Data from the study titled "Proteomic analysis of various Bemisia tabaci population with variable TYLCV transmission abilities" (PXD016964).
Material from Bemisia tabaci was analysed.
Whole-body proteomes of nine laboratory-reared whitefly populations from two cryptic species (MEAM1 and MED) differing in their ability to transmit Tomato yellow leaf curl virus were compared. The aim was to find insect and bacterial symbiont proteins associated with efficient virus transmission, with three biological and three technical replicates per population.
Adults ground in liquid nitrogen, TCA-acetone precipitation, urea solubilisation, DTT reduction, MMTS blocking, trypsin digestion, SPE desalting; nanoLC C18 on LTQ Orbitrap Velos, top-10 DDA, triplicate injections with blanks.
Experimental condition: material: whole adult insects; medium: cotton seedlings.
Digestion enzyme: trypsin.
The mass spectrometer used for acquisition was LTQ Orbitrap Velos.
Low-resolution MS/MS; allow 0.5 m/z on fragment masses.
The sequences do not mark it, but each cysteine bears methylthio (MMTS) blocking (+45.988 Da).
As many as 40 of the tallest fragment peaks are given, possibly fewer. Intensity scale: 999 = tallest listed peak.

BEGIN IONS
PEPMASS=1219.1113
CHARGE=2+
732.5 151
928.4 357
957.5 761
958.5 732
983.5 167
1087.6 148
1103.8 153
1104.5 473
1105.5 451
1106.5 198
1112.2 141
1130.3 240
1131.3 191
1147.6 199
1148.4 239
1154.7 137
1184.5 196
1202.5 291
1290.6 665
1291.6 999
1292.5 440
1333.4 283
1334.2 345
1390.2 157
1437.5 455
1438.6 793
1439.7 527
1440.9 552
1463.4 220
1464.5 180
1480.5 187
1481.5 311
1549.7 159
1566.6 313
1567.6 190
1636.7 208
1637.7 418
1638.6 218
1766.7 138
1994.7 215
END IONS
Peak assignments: 957.5 y8, 1290.6 y11, 1104.5 y9, 1437.5 y12, 1333.4 b13, 1130.3 b11-NH3, 1463.4 b14-NH3, 1636.7 y14, 1147.6 b11, 1131.3 b11-NH3 M+1, 1480.5 b14, 1464.5 b14-NH3 M+1, 983.5 b10-NH3, 1549.7 a15, 1087.6 y9-NH3, 1112.2 y20++
Potential peptides:
- ITGATNNEAQFGEFPWMVAILK - 90%
Modified residues: none | Calculated monoisotopic mass: 2436.2148 Da | Mass error: -2.8 ppm | Backbone bonds with an ion: 6 of 21 | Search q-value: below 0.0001